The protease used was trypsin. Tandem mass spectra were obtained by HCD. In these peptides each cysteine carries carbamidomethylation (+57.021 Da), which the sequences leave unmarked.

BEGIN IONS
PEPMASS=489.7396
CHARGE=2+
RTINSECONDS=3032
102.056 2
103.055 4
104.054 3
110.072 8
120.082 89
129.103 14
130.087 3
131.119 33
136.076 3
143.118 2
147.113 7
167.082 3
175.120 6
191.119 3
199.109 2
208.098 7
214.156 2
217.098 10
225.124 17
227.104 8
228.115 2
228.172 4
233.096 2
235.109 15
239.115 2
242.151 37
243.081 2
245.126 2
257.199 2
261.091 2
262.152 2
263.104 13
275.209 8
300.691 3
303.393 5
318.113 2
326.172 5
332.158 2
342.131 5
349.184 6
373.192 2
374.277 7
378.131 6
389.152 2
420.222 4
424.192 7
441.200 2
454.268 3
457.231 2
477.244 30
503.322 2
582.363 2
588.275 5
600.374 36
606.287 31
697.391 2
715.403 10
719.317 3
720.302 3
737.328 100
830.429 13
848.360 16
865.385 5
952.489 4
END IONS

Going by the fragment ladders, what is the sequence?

Charge 2+ and m/z 489.7396 put the neutral mass of the precursor at 977.465 Da.

Reading the y ions from the C-terminus, with water plus a proton (19.018) as the start:
y1 175.120: +156.102 = R
y2 262.152: +87.032 = S
y3 349.184: +87.032 = S
y4 420.222: +71.038 = A
y5 477.244: +57.022 = G
y6 606.287: +129.043 = E
y7 737.328: +131.041 = M
y8 865.385: +128.057 = Q
Between the last y ion and the whole peptide (MH+): 113.09 = L/I

From the N-terminus, the b series, with one proton (1.007) as its origin:
b2 242.151: +241.144 = a gap that fits L/I + Q (order open)
b3 373.192: +131.041 = M

Match = LQMEGASSR, mass (calc.) = 977.460 Da. Note that the steps do not separate L from I.

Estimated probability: 0.99
Fragment assignments: imm E (102.056) | imm M (104.054) | y1 (175.120) | a2 (214.156) | b2-NH3 (225.124) | internal-ME-CO (233.096) | b2 (242.151) | internal-ME-H2O (243.081) | y2-NH3 (245.126) | internal-ME (261.091) | y2 (262.152) | internal-MEG (318.113) | y3-NH3 (332.158) | y3 (349.184) | b3 (373.192) | internal-QME (389.152) | y4 (420.222) | y8-H2O++ (424.192) | y5 (477.244) | y6-H2O (588.275) | y6 (606.287) | y7-H2O (719.317) | y7-NH3 (720.302) | y7 (737.328) | y8-NH3 (848.360) | y8 (865.385)
Likely co-fragmented peptide: FDDPEVKK, 2+, precursor 489.25. Ions: y1 (147.113) | b2 (263.104) | y2 (275.209) | y3 (374.277) | b3 (378.131) | y4 (503.322) | y5 (600.374) | y6 (715.403) | y7 (830.429)